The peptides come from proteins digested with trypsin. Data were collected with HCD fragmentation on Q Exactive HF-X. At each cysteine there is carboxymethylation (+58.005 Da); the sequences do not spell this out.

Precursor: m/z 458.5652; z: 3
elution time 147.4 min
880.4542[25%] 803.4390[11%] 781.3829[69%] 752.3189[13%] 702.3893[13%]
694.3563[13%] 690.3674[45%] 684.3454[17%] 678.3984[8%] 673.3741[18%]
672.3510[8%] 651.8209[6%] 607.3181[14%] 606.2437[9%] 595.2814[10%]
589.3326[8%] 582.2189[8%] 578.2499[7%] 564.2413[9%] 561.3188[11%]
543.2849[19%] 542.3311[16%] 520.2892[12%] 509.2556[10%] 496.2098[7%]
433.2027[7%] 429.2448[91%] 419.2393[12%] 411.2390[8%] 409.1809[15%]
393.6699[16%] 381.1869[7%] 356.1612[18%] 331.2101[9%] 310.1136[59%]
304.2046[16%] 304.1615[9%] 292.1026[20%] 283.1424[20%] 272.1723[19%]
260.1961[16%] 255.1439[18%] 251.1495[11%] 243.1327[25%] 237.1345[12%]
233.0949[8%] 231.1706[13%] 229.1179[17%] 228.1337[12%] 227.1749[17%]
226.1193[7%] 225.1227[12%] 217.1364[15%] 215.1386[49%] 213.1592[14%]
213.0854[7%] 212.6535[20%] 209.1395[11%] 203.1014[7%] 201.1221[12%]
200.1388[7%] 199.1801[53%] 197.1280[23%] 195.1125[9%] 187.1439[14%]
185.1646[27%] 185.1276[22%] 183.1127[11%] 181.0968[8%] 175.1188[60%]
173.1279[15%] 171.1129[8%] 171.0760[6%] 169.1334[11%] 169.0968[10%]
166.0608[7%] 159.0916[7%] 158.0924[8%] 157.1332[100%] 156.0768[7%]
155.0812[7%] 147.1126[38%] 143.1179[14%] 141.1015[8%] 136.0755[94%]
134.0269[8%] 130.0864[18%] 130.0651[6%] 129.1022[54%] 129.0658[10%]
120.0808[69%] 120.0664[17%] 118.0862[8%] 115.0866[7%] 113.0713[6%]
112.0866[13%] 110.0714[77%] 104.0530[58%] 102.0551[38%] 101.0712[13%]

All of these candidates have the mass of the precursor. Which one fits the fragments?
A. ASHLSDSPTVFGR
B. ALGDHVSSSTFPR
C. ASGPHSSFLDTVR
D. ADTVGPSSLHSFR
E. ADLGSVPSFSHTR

Choose B, ALGDHVSSSTFPR.

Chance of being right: 0.99
Ion assignments: [(175.1188, "y1"), (272.1723, "y2"), (419.2393, "y3"), (520.2892, "y4"), (607.3181, "y5"), (304.1615, "y5²⁺"), (694.3563, "y6"), (781.3829, "y7"), (880.4542, "y8"), (509.2556, "y9²⁺"), (595.2814, "y11²⁺"), (651.8209, "y12²⁺"), (185.1276, "b2"), (158.0924, "y1-NH3"), (255.1439, "y2-NH3"), (157.1332, "a2"), (310.1136, "internal-GDH"), (409.1809, "internal-GDHV"), (110.0714, "immonium H"), (112.0866, "immonium R-NH3"), (120.0808, "immonium F")]